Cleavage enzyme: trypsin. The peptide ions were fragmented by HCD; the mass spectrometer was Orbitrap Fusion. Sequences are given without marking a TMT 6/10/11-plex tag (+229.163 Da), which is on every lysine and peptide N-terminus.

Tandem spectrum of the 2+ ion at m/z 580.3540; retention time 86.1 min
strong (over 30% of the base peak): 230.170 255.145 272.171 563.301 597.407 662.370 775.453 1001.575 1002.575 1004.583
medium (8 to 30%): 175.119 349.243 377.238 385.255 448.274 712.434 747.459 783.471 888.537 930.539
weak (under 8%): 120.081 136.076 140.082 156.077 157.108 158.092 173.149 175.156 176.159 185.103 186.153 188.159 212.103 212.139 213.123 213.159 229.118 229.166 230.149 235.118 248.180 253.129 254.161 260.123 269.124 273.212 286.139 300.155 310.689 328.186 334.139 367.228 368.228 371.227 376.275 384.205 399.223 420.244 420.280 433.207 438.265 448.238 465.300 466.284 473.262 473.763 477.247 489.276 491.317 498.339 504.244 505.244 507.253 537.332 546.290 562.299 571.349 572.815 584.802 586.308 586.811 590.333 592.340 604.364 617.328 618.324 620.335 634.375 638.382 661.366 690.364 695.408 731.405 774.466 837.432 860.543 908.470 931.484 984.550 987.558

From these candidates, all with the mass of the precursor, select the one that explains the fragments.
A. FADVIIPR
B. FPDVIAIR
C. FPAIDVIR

Answer: A
b and y ions with a match: 13 for A, 3 for B and 3 for C.

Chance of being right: 99%
Peak assignments:
- y1, 175.119
- y2, 272.171
- y3, 385.255
- y4, 498.339
- y5, 597.407
- y6, 712.434
- y7, 783.471
- b1, 377.238
- b2, 448.274
- b3, 563.301
- b4, 662.370
- b5, 775.453
- b6, 888.537
- y1-18, 157.108
- y1-17, 158.092
- y2-18, 254.161
- y2-17, 255.145
- y3-17, 368.228
- y6-17, 695.408
- a1, 349.243
- a2, 420.280
- a4, 634.375
- a5, 747.459
- a6, 860.543
- p-18^2+, 571.349
- int. VI, 213.159
- int. ADV, 286.139
- int. DVI, 328.186
- int. ADVI, 399.223
- imm(F), 120.081
- cleaved tag, 230.170